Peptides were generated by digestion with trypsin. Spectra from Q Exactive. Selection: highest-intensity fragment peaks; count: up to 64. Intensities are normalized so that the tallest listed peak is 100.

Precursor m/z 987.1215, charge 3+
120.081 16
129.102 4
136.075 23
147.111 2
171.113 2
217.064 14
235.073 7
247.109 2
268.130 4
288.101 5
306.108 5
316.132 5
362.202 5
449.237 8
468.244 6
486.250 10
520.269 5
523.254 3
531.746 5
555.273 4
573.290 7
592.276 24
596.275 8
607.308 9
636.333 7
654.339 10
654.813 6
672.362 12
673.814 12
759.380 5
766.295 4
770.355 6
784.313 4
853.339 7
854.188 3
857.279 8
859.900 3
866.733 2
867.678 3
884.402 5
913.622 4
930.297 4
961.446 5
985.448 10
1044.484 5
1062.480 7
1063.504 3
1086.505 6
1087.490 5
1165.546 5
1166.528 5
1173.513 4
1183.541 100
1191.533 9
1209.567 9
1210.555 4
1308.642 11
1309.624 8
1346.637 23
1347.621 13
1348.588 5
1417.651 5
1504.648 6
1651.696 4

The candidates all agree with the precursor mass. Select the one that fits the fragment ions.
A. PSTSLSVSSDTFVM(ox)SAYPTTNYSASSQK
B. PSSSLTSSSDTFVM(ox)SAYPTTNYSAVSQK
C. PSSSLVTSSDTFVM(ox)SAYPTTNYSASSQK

A, that is, PSTSLSVSSDTFVM(ox)SAYPTTNYSASSQK. Compare the matched b and y ions: 23 for A, 4 for B and 21 for C.

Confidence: 0.99
Identified fragments: 1183.541: y11, 592.276: y11^2+, 136.075: immonium Y, 1346.637: y12, 120.081: immonium F, 217.064: M(ox)S-H2O internal, 672.362: b7, 673.814: y12^2+, 1308.642: b13, 654.339: b7-H2O, 985.448: y9, 486.250: b5, 607.308: y6, 1191.533: b12-H2O, 1209.567: b12, 449.237: y4, 235.073: M(ox)S internal, 1062.480: b11, 573.290: b6, 1086.505: y10, 468.244: b5-H2O, 770.355: y7, 1166.528: y11-NH3, 961.446: b10, 520.269: y5, 362.202: y3, 759.380: b8, 1044.484: b11-H2O, 306.108: M(ox)SA internal, 288.101: M(ox)SA-H2O internal, 884.402: y8, 1165.546: y11-H2O, 1417.651: y13, 1651.696: y15, 129.102: y1-H2O, 268.130: b3-H2O, 555.273: b6-H2O, 147.111: y1, 247.109: VM(ox) internal